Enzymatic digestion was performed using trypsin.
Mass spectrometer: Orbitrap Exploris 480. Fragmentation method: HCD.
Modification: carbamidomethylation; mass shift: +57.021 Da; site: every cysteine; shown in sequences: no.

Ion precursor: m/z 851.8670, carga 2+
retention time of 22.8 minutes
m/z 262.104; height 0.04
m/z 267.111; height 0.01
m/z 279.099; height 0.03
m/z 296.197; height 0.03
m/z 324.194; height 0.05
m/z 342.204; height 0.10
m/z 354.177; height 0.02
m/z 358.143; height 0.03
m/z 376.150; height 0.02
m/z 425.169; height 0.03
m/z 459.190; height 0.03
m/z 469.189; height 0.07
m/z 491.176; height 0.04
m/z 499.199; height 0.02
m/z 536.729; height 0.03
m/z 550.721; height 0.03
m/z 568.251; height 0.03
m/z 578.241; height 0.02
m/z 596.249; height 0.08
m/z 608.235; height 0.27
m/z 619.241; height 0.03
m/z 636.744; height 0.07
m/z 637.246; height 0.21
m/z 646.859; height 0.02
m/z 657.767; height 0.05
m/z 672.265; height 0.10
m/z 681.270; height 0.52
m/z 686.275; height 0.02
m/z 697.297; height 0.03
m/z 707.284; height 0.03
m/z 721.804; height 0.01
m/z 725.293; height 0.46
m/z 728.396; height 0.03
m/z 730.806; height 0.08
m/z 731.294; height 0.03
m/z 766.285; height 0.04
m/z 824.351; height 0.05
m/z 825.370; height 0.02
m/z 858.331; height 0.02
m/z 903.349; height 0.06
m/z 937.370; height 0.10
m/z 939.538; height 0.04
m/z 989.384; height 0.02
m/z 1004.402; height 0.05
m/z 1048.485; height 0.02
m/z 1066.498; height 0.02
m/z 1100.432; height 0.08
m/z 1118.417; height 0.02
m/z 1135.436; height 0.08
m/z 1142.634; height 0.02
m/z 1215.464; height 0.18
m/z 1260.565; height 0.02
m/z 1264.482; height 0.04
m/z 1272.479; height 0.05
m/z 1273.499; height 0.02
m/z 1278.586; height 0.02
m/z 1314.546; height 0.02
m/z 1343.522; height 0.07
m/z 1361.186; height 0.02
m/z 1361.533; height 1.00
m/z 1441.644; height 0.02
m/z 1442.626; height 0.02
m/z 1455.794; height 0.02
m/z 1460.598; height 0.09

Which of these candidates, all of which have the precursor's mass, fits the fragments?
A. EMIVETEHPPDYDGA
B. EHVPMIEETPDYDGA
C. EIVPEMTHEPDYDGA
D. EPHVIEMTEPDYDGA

C; EIVPEMTHEPDYDGA. Per candidate, the matched b and y ions number 7 for A, 7 for B, 16 for C and 7 for D.

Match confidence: firm
Explained peaks: {"1361.533": "y12", "681.270": "y12(2+)", "725.293": "internal PEMTHE", "637.246": "y6", "672.265": "y12-H2O(2+)", "342.204": "b3", "1460.598": "y13", "1135.436": "y10", "730.806": "y13(2+)", "596.249": "internal PEMTH", "1343.522": "y12-H2O", "903.349": "y8", "1004.402": "y9", "324.194": "b3-H2O", "1264.482": "y11", "491.176": "internal PDYD", "262.104": "y3", "766.285": "y7", "279.099": "internal DY", "358.143": "internal PEM", "459.190": "internal PEMT", "425.169": "y4", "619.241": "y6-H2O", "1066.498": "b9", "499.199": "internal EMTH", "1278.586": "b11", "1441.644": "b12", "1260.565": "b11-H2O", "1048.485": "b9-H2O", "376.150": "internal PDY", "267.111": "internal HE", "721.804": "y13-H2O(2+)"}